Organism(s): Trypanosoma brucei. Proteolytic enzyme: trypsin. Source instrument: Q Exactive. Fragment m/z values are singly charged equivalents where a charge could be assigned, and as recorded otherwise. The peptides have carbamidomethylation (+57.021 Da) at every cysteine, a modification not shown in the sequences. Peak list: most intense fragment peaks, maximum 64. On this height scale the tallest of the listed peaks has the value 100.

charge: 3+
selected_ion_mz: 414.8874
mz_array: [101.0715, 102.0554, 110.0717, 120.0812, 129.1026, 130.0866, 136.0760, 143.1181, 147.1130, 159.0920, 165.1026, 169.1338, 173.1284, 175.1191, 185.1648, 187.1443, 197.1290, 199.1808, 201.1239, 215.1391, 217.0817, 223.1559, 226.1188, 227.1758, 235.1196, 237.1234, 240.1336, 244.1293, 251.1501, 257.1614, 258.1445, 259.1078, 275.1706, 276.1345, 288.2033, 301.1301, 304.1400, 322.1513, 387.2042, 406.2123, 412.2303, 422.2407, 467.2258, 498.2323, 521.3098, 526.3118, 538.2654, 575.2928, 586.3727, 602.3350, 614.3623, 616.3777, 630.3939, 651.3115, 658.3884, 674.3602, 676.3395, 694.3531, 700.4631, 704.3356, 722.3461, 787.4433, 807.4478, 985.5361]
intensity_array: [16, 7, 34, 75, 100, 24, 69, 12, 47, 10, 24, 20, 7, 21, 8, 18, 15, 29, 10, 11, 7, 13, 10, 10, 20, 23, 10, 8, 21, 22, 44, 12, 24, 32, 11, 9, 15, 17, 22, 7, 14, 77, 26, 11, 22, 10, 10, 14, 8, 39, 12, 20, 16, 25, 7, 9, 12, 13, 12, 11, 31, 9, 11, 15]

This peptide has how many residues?
A total of 11 residues.

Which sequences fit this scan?
SPHITDAVFQK, 99%

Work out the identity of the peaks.
- immonium Q, 101.0715
- immonium H, 110.0717
- immonium F, 120.0812
- y1-H2O, 129.1026
- y1-NH3, 130.0866
- y1, 147.1130
- y2-H2O, 257.1614
- y2-NH3, 258.1445
- y2, 275.1706
- b3-H2O, 304.1400
- b3, 322.1513
- y3, 422.2407
- HITD internal, 467.2258
- y4, 521.3098
- b6, 651.3115
- a7, 694.3531
- b7-H2O, 704.3356
- b7, 722.3461

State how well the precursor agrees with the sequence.
Theoretical m/z 414.8874; mass error -0.1 ppm.

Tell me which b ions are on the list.
b3, b6 and b7.